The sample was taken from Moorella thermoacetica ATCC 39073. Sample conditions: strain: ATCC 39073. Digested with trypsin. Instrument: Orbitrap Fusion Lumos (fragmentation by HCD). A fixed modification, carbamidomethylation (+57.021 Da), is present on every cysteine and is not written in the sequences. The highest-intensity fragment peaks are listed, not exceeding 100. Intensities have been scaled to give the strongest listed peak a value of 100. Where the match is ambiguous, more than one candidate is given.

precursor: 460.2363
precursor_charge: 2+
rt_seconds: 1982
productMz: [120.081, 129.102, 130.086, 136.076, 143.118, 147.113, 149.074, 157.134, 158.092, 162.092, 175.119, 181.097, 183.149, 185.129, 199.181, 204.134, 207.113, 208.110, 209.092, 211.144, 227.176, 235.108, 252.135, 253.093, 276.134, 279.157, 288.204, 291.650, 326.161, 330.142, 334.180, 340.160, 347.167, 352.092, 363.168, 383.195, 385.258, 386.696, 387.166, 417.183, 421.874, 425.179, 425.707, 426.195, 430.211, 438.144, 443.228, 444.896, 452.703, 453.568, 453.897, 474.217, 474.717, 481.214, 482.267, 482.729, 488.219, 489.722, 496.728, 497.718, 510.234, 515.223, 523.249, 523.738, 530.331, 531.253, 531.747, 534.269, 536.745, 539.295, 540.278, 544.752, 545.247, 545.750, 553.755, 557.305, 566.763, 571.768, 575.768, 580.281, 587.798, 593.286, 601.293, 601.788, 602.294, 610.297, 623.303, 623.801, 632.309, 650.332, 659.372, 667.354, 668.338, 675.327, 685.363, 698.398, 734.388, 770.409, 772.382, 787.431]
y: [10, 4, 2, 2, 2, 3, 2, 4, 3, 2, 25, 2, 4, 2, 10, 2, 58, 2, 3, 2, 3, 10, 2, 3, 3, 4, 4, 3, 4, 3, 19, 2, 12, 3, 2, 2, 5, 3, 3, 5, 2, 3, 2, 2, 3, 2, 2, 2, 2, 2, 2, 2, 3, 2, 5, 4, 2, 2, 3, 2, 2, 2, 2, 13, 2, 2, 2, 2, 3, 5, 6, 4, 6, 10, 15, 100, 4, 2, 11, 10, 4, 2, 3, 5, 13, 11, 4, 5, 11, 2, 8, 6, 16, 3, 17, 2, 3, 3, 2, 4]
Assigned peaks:
y1 175.119
y3 347.167
y5 557.305
y5 2+ 279.157
y6 685.363
b2 235.108
b3 363.168
y1-NH3 158.092
y3-NH3 330.142
y4-NH3 443.228
y5-H2O 539.295
y5-NH3 540.278
y6-H2O 667.354
y6-NH3 668.338
y6-H2O 2+ 334.180
a2 207.113
internal-PL-CO 183.149
internal-PL 211.144
internal-FQ 276.134
internal-PLGD 383.195
imm(F) 120.081
Assignment: SFQPLGDR
How sure: fairly high
Calculated mass: 918.4559 Da
Precursor error: +2.3 ppm
Share of listed intensity explained: 51%
Bonds covered: 4 of 7
Stretches of unproven order: S1-F2, P4-L5, G6-D7